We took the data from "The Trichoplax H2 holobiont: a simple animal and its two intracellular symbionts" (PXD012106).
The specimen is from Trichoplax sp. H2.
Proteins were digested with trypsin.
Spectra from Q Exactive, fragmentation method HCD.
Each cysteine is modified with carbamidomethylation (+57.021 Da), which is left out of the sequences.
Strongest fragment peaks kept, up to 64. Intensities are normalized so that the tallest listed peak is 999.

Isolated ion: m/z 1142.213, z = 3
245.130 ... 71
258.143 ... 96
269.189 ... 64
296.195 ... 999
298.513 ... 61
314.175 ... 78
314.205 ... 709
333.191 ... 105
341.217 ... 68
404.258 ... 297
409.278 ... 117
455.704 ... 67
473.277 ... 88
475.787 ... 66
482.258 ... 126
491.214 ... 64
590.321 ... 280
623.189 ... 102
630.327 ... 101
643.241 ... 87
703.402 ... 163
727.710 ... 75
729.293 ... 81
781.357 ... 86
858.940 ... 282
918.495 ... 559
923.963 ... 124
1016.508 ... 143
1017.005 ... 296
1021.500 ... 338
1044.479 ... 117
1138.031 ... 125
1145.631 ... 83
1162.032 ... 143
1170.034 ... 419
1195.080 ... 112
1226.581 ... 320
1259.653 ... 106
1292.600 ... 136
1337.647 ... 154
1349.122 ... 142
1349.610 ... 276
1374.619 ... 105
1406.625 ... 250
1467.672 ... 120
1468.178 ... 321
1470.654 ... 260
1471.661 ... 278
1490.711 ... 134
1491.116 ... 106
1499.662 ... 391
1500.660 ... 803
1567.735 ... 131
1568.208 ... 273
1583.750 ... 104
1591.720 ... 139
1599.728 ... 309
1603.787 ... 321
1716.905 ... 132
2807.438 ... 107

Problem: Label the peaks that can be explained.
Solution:
mz,ion
296.195,b3-18
314.205,b3
918.495,y8
1170.034,y19(2+)
1499.662,y25(2+)
1603.787,y14
1226.581,y20(2+)
1599.728,y27(2+)
404.258,y3
1017.005,y17(2+) M+1
858.940,y15(2+)
590.321,y5
1406.625,y23(2+)
703.402,y6
1016.508,y17(2+)
1349.122,y22(2+)
1716.905,y15
1138.031,y19-64(2+)
409.278,b4-18
1259.653,y11
623.189,int(CM[Oxidation]WE)
630.327,y11(2+)
258.143,int(SIG)
1145.631,y10
245.130,int(MI)

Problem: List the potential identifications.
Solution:
- IISIGEDNMICM[Oxidation]WEINTENQVSQLGETKR (probable)

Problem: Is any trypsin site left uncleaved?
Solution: Yes, 1: after K28.

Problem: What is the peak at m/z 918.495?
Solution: Peak at m/z 918.495, assigned y8: the last 8 residues (SQLGETKR), charge 1+.

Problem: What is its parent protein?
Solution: Lethal giant larvae homologue 2 domain-containing protein (TRIADDRAFT_31093, B3S8G3, Trichoplax adhaerens), residues 63 to 91.

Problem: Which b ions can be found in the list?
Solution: b3.